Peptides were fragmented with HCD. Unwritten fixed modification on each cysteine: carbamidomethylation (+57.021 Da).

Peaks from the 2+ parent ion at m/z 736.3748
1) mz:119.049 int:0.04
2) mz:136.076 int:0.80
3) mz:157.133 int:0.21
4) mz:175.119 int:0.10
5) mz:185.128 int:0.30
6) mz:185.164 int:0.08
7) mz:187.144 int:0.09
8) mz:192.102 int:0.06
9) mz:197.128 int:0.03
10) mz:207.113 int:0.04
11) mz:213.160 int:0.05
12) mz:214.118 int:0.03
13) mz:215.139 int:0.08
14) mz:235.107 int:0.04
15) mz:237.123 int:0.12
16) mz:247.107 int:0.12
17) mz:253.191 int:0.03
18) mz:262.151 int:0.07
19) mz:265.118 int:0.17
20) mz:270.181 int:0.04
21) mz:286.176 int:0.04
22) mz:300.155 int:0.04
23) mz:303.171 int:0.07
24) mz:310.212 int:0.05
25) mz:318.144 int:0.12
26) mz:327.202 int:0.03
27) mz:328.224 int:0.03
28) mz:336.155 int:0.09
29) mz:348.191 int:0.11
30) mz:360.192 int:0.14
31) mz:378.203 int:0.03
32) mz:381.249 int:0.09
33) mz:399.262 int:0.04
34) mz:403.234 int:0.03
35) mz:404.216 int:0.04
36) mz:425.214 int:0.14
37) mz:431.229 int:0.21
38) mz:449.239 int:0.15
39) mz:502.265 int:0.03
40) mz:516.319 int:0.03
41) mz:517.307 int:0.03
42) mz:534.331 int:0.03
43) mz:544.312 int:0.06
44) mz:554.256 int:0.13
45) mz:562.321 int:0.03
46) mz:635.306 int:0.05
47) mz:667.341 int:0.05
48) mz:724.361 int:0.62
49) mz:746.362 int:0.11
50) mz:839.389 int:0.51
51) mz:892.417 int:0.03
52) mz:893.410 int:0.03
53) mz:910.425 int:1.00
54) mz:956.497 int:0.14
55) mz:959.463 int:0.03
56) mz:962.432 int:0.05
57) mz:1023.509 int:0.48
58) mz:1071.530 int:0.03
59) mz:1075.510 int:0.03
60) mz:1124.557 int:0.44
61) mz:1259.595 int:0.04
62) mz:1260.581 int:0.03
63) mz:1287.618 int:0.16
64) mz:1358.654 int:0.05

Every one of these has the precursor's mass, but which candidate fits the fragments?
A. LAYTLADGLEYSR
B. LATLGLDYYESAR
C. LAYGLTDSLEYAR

A = LAYTLADGLEYSR.

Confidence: secure, 99%
Labelled peaks:
m/z 175.119: y1
m/z 262.151: y2
m/z 425.214: y3
m/z 554.256: y4
m/z 667.341: y5
m/z 724.361: y6
m/z 839.389: y7
m/z 910.425: y8
m/z 1023.509: y9
m/z 1124.557: y10
m/z 1287.618: y11
m/z 1358.654: y12
m/z 185.128: b2
m/z 348.191: b3
m/z 449.239: b4
m/z 562.321: b5
m/z 892.417: y8-H2O
m/z 635.306: y11-H2O++
m/z 431.229: b4-H2O
m/z 544.312: b5-H2O
m/z 157.133: a2
m/z 534.331: a5
m/z 187.144: internal TL-CO
m/z 197.128: internal TL-H2O
m/z 207.113: internal AY-CO
m/z 215.139: internal TL
m/z 235.107: internal AY
m/z 237.123: internal YT-CO
m/z 247.107: internal YT-H2O
m/z 265.118: internal YT
m/z 286.176: internal TLA
m/z 300.155: internal LAD
m/z 318.144: internal AYT-H2O
m/z 336.155: internal AYT
m/z 360.192: internal YTL-H2O
m/z 378.203: internal YTL
m/z 136.076: Y immonium